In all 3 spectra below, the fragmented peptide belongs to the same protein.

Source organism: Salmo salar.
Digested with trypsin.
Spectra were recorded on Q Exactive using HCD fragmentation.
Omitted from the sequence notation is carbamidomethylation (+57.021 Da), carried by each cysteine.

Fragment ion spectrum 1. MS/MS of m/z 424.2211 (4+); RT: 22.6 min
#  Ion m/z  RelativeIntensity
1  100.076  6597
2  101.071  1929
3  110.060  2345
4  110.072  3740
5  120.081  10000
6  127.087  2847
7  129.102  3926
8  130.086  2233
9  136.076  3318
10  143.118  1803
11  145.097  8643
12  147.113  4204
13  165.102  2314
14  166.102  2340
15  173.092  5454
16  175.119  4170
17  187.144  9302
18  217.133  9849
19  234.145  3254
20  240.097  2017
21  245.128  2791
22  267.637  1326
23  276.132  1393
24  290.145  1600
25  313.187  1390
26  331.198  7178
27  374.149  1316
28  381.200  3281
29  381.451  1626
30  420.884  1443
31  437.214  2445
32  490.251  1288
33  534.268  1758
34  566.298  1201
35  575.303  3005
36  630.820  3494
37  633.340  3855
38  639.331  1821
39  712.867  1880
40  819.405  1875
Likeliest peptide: ATPFQGLEERPHPSK
Probability: 0.99
Close rivals: none close
What each peak is: Imm-Q (101.071); Imm-H (110.072); Imm-F (120.081); y1-18 (129.102); y1-17 (130.086); a2 (145.097); y1 (147.113); y3(2+) (166.102); b2 (173.092); PF-28 internal (217.133); y2 (234.145); PF internal (245.128); FQ internal (276.132); y3-18 (313.187); y3 (331.198); y13(4+) (381.200); y13(4+) M+1 (381.451); y8(2+) (490.251); y10-18(2+) (566.298); y10(2+) (575.303); y11-17(2+) (630.820); y11(2+) (639.331); y12(2+) (712.867)

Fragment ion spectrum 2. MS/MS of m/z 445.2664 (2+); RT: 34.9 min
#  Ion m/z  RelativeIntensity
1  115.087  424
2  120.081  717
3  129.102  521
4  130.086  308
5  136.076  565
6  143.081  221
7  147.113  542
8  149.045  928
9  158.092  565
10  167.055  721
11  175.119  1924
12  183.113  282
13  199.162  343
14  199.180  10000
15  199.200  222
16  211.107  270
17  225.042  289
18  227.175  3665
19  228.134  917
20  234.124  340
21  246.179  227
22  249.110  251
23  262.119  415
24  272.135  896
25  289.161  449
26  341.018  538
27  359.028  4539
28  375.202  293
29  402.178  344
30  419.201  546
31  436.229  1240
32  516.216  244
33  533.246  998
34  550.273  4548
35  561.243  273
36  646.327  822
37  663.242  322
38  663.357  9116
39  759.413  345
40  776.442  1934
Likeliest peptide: LLLNFNR
Probability: 0.99
Close rivals: none close
What each peak is: Imm-F (120.081); y1-17 (158.092); y1 (175.119); a2 (199.180); b2 (227.175); LN internal (228.134); NF-28 internal (234.124); NF internal (262.119); y2-17 (272.135); y2 (289.161); LNF internal (375.202); y3-17 (419.201); y3 (436.229); y4-17 (533.246); y4 (550.273); y5-17 (646.327); y5 (663.357); y6-17 (759.413); y6 (776.442)

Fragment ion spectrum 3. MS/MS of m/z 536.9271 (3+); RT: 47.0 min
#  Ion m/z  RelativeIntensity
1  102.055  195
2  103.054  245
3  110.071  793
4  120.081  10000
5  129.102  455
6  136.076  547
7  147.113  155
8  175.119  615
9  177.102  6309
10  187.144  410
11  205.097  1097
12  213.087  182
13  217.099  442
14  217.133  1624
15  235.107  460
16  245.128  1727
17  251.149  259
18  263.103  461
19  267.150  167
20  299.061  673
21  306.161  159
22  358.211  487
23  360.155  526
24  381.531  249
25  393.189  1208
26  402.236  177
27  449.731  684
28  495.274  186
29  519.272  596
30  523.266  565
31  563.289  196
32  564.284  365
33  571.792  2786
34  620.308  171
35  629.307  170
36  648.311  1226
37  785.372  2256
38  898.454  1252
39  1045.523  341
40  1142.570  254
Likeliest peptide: GFFDPFLHENVMR
Probability: 0.99
Close rivals: none close
What each peak is: Imm-E (102.055); Imm-H (110.071); Imm-F (120.081); y1 (175.119); a2 (177.102); b2 (205.097); DP internal (213.087); PF-28 internal (217.133); FD-28 internal (235.107); PF internal (245.128); LH internal (251.149); FD internal (263.103); y2 (306.161); PFL internal (358.211); FDP internal (360.155); y6(2+) (393.189); y7(2+) (449.731); PFLH internal (495.274); y4 (519.272); y8(2+) (523.266); y9(2+) (571.792); y10(2+) (629.307); y5 (648.311); y6 (785.372); y7 (898.454); y8 (1045.523); y9 (1142.570)

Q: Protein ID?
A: Carboxypeptidase N subunit 2 (zgc:153913, A0A1S3QZ02).

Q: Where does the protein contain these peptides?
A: LLLNFNR (132-138), GFFDPFLHENVMR (382-394), ATPFQGLEERPHPSK (459-473).

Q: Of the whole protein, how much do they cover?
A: Coverage by residue: 35 of 532 (7%).